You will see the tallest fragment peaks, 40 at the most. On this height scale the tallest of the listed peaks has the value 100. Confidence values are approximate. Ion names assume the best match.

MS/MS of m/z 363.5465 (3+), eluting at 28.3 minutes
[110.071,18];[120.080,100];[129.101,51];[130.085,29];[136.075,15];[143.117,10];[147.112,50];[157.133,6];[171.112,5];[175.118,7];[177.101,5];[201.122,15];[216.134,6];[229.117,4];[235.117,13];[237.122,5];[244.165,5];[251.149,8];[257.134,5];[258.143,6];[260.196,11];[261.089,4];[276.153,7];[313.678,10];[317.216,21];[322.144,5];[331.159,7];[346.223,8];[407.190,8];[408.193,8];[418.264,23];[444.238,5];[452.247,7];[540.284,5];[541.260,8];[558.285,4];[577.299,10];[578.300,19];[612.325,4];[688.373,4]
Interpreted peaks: 129.10 [y1-H2O+], 130.09 [y1-NH3+], 147.11 [y1+], 201.12 [y4-NH3++], 216.13 [b2+], 260.20 [y2+], 317.22 [y3+], 331.16 [b3+], 418.26 [y4+], 444.24 [b4+], 541.26 [b5-NH3+], 558.29 [b5+]
Interpretation: SKDLNLTGLK 99%
Monoisotopic mass: 1087.6237 Da | Matched intensity: 43% | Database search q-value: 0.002

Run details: Cleaved with trypsin. Fragmentation was carried out by HCD, with Orbitrap Exploris 480 as the instrument.